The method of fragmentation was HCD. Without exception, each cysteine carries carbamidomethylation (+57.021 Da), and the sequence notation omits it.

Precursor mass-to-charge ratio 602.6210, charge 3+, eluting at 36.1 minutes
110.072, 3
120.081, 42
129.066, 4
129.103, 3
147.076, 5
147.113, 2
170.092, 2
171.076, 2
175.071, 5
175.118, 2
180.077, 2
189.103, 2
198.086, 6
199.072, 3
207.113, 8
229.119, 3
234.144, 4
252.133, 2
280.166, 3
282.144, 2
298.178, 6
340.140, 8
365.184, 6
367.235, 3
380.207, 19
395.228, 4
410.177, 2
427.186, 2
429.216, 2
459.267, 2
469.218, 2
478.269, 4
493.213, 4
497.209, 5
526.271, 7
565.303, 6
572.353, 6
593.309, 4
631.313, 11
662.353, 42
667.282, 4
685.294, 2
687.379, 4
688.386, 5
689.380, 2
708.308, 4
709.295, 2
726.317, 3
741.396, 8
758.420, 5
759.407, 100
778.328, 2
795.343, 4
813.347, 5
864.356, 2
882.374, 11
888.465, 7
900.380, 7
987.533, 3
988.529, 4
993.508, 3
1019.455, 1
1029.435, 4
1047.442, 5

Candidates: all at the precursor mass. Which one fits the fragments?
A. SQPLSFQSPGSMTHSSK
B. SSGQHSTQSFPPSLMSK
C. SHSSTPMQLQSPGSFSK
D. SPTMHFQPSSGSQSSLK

Which one? B, SSGQHSTQSFPPSLMSK. Matched b and y ions by option: 2 for A, 15 for B, 2 for C and 1 for D.

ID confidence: firm
Annotation: 147.113 y1, 234.144 y2, 365.184 y3, 478.269 y4, 565.303 y5, 662.353 y6, 759.407 y7, 380.207 y7²⁺, 993.508 y9, 175.071 b2, 497.209 b5, 685.294 b7, 813.347 b8, 900.380 b9, 1047.442 b10, 129.103 y1-H2O, 741.396 y7-H2O, 888.465 y8-H2O, 667.282 b7-H2O, 795.343 b8-H2O, 882.374 b9-H2O, 1029.435 b10-H2O, 147.076 a2, 469.218 a5, 1019.455 a10, 280.166 internal-PSL-H2O, 282.144 internal-PPS, 298.178 internal-PSL, 395.228 internal-PPSL, 410.177 internal-SGQH, 429.216 internal-SFPP, 526.271 internal-PPSLM, 110.072 imm H, 120.081 imm F